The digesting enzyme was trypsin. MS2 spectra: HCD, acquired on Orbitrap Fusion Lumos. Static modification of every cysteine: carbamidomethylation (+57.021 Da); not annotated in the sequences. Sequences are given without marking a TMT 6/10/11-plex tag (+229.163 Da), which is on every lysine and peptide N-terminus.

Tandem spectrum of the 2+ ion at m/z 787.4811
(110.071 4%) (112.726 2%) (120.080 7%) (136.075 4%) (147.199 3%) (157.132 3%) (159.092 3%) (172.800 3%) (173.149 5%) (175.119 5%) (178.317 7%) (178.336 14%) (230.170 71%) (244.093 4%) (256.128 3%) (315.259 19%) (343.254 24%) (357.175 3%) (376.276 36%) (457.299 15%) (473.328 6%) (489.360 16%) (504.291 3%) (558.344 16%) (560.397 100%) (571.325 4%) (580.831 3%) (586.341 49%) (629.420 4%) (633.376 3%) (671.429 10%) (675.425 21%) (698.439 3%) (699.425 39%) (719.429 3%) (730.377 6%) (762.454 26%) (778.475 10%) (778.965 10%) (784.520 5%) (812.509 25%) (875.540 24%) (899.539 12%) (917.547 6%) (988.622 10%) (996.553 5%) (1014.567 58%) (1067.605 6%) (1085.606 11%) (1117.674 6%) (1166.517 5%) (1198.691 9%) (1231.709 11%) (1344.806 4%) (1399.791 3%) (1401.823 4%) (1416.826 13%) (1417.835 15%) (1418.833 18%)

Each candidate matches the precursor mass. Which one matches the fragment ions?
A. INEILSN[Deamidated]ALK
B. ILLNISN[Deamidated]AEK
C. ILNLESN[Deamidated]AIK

A; INEILSN[Deamidated]ALK.

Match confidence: confident
Ion assignments: 230.17 is tag ion, 244.09 is internal NE, 315.26 is a1, 343.25 is b1, 357.18 is internal NEI, 376.28 is y1, 457.30 is b2, 489.36 is y2, 558.34 is a3, 560.40 is y3, 586.34 is b3, 671.43 is a4, 675.43 is y4, 699.43 is b4, 762.45 is y5, 778.48 is prec-H2O 2+, 778.97 is prec-NH3 2+, 812.51 is b5, 875.54 is y6, 899.54 is b6, 988.62 is y7, 996.55 is b7-H2O, 1014.57 is b7, 1085.61 is b8, 1117.67 is y8, 1198.69 is b9, 1231.71 is y9